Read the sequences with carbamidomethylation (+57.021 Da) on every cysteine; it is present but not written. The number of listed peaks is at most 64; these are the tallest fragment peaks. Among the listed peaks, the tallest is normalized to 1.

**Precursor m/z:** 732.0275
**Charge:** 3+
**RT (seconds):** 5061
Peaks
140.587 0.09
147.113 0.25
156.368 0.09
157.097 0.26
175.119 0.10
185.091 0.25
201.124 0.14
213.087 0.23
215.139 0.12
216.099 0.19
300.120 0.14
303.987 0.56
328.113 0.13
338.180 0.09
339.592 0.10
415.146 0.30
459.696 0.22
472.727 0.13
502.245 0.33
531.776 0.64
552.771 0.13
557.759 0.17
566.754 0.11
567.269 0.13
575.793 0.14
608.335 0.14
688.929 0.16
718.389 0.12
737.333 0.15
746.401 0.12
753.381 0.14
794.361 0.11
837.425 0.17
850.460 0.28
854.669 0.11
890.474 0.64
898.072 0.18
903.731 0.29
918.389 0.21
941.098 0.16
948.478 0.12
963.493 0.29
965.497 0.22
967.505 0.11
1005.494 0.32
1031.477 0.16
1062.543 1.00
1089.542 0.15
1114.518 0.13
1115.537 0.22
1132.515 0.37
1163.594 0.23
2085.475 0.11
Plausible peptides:
#1 SPDDPSRYITPDELANLYK (confidence 99%)
Modifications: none
Elemental formula: C97H148N24O34
Share of listed intensity explained: 59%
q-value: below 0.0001
Taxon: Bos taurus
Neutral mass: 2193.061 Da
Annotated peaks: 147.11 [y1]; 157.10 [a2]; 185.09 [b2]; 213.09 [int. PD]; 215.14 [int. IT]; 300.12 [b3]; 328.11 [int. PDD]; 415.15 [b4]; 459.70 [b8(2+)]; 531.78 [y9(2+)]; 557.76 [b10-H2O(2+)]; 608.34 [y5]; 718.39 [int. PSRYIT]; 737.33 [b13(2+)]; 850.46 [y7]; 890.47 [y15(2+)]; 918.39 [b8]; 948.48 [y8-NH3]; 965.50 [y8]; 1005.49 [y17(2+)]; 1031.48 [b9]; 1062.54 [y9]; 1114.52 [b10-H2O]; 1132.52 [b10]; 1163.59 [y10]

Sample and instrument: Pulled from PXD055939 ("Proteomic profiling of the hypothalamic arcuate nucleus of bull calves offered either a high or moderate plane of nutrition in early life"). The sample comes from Bos taurus. The study asks how a high versus moderate plane of nutrition from 2 to 12 weeks of age affects the proteome of the hypothalamic arcuate nucleus in dairy bull calves, in the context of earlier reproductive development. Arcuate nucleus tissue was collected at 12 weeks of age from calves in both diet groups and analysed by label-free proteomics, alongside miRNA and mRNA sequencing. Tissue homogenised with beads, protein extracted and digested with the PreOmics iST kit; peptides in 3% acetonitrile/0.1% formic acid analysed by label-free nanoLC-MS/MS on an M-Class UPLC coupled to a Q Exactive HF-X; MaxQuant/Andromeda search. Peptides were generated by digestion with trypsin. These are HCD spectra.